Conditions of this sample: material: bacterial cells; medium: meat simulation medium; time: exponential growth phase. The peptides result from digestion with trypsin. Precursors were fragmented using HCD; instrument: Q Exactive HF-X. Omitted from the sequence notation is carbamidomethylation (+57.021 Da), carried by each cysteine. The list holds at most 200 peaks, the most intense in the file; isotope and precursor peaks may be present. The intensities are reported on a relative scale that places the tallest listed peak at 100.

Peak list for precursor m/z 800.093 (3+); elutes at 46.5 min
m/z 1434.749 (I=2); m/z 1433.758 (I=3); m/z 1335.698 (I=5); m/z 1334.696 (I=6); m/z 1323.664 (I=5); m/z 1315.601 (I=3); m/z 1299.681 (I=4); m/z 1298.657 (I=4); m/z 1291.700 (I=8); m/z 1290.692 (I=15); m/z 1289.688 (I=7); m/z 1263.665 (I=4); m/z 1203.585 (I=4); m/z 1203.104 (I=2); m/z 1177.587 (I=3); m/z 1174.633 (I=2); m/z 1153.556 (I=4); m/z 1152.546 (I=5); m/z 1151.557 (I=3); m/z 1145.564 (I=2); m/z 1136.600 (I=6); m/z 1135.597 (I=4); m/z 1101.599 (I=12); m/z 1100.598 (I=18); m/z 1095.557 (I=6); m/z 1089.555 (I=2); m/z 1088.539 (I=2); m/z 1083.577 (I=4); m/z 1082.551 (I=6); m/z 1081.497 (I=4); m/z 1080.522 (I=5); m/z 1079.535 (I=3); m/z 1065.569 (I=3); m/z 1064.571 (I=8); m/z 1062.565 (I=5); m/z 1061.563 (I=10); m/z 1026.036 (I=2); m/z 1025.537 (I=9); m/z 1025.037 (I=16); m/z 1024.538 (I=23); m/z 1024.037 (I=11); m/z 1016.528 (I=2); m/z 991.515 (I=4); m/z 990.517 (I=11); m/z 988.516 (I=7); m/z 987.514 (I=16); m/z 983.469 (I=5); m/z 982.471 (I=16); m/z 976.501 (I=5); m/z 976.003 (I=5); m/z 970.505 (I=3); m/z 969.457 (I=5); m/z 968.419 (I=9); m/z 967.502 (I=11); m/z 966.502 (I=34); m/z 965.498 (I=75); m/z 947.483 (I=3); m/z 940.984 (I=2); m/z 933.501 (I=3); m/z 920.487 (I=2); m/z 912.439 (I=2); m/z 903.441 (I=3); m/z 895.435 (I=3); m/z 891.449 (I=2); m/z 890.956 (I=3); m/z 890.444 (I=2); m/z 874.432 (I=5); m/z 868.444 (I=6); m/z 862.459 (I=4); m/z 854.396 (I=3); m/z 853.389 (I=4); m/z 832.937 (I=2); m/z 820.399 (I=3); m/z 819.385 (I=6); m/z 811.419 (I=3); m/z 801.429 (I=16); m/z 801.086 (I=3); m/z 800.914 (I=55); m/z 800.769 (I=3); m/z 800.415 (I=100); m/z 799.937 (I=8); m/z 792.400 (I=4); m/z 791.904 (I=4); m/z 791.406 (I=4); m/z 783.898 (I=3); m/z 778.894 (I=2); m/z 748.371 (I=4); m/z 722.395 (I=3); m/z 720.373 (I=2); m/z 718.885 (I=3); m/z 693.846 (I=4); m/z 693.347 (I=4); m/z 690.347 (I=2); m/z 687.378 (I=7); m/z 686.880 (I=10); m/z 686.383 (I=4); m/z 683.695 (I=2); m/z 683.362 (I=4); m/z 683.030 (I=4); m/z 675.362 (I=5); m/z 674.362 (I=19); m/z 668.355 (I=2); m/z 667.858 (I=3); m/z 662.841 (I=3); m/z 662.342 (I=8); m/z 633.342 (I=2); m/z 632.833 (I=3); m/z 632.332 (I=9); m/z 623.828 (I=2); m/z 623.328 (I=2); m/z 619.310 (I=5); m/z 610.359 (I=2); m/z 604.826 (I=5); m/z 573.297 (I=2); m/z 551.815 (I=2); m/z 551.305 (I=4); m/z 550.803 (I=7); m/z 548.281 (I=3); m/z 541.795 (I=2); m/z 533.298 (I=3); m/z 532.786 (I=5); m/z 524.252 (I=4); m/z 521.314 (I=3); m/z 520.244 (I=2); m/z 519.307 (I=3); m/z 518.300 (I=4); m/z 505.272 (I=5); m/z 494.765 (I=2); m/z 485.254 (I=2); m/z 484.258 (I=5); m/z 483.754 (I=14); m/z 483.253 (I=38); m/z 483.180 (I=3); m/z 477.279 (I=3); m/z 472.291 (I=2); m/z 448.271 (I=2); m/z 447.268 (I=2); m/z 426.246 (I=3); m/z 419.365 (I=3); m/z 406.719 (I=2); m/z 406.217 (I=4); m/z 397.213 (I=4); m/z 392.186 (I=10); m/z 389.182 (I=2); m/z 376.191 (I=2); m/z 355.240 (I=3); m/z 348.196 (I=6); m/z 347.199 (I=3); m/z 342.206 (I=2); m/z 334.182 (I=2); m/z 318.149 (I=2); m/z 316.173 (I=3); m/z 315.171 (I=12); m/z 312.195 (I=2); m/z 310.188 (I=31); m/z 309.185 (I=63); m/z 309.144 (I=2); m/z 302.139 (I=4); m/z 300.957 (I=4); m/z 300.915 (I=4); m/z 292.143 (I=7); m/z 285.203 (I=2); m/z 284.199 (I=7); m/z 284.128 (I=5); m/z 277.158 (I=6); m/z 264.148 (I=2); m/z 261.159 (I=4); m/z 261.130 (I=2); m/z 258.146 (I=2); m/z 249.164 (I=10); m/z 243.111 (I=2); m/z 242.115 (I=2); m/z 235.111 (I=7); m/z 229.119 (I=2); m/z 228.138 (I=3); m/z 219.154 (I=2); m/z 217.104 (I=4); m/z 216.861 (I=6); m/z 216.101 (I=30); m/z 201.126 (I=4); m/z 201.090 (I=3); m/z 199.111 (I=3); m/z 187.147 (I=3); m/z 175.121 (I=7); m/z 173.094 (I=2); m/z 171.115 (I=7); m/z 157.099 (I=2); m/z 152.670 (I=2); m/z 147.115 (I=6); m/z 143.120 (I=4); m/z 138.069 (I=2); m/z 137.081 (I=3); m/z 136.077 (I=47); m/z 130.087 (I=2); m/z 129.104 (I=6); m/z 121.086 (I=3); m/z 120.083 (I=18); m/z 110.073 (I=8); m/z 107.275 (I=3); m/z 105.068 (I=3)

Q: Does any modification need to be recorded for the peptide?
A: No, nothing to report.

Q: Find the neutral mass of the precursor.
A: M = (m/z − 1.00728) × 3 = 2397.257 Da.

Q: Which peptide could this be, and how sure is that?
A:
* EATISKEDIIYAVPGHPMVAEK - firm

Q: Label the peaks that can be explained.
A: 965.498 is y9; 136.077 is Imm-Y; 483.253 is y9(2+); 966.502 is y9 iso1; 674.362 is y6; 1100.598 is b10; 987.514 is b9; 483.754 is y9(2+) iso1; 1101.599 is b10 iso1; 967.502 is y9 iso2; 632.332 is b11(2+); 110.073 is Imm-H; 1064.571 is y10; 550.803 is b10(2+); 292.143 is internal-PGH; 988.516 is b9 iso1; 129.104 is y1-H2O; 868.444 is y8; 147.115 is y1; 348.196 is internal-IYA; 1334.696 is b12; 505.272 is internal-DIIY; 284.128 is b3-H2O; 484.258 is y9(2+) iso2; 675.362 is y6 iso1; 874.432 is b8; 532.786 is y10(2+); 619.310 is internal-PGHPMV; 1335.698 is b12 iso1; 1298.657 is y12; 406.217 is y7(2+); 1083.577 is b10-NH3; 302.139 is b3; 397.213 is b4-H2O; 551.305 is b10(2+) iso1; 1135.597 is y11; 1263.665 is b11; 1433.758 is b13; 632.833 is b11(2+) iso1; 947.483 is y9-H2O; 1065.569 is y10 iso1; 667.858 is b12(2+); 811.419 is y7; 347.199 is y3; 137.081 is Imm-Y iso1; 201.090 is b2; 173.094 is a2; 447.268 is internal-IYAV; 130.087 is y1-NH3; 334.182 is internal-YAV; 623.328 is b11-H2O(2+); 485.254 is b9-H2O(2+); 406.719 is y7(2+) iso1; 520.244 is internal-PGHPM; 541.795 is b10-H2O(2+); 258.146 is y2-H2O; 342.206 is internal-DII; 623.828 is b11-H2O(2+) iso1; 668.355 is b12(2+) iso1

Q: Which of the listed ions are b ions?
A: b2, b3, b8, b9, b10, b11, b12 and b13.

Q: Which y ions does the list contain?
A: y1, y3, y6, y7, y8, y9, y10, y11 and y12.